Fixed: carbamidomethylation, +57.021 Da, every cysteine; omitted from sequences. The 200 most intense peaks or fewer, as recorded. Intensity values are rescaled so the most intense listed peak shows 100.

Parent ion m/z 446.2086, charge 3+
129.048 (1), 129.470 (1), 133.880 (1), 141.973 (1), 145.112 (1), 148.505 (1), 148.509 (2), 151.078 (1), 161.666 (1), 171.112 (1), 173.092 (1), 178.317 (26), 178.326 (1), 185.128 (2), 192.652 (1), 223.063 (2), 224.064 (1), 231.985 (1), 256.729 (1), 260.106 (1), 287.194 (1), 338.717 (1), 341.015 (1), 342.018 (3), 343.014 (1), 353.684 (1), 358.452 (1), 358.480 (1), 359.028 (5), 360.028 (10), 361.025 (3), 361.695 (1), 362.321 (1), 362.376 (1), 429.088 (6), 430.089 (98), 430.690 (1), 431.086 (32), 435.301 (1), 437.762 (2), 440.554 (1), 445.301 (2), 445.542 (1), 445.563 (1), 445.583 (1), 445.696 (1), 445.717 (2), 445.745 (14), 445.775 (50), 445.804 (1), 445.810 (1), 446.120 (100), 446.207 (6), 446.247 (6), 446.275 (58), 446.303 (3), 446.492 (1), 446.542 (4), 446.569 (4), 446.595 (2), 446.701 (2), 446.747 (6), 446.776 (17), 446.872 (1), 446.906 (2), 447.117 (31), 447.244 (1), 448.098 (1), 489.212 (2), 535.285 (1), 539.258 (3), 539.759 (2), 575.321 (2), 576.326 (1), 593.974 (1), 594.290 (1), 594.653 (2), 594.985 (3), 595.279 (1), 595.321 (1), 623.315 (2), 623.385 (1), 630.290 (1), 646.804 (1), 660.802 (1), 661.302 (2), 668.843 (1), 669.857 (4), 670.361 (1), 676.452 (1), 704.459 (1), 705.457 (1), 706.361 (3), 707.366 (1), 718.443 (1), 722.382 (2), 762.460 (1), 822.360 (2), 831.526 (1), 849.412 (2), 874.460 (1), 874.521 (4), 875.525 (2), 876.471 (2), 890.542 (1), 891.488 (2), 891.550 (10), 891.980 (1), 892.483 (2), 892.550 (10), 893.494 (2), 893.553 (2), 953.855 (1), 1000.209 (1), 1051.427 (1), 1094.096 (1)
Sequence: MQPDFWNDKR, probability 90%
Mass error: +0.7 ppm
Share of listed intensity explained: 3%
Bonds covered: 5 of 9
Measured neutral mass: 1335.604 Da
Order not shown by the fragments: P3-D4, F5-W6, N7-D8, K9-R10
Identified fragments:
539.258 y8^2+
287.194 z2
849.412 z6
595.279 z9^2+
260.106 b2
489.212 c4
822.360 c6
1051.427 c8
446.207 precursor^3+
539.759 y8^2+ iso1

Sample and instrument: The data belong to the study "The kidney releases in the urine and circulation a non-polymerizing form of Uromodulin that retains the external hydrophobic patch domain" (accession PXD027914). Conditions of this sample: organism: Homo sapiens; method: Orbitrap Fusion Lumos, trypsin digest, EThcD. Protease: trypsin. Fragmentation used: EThcD.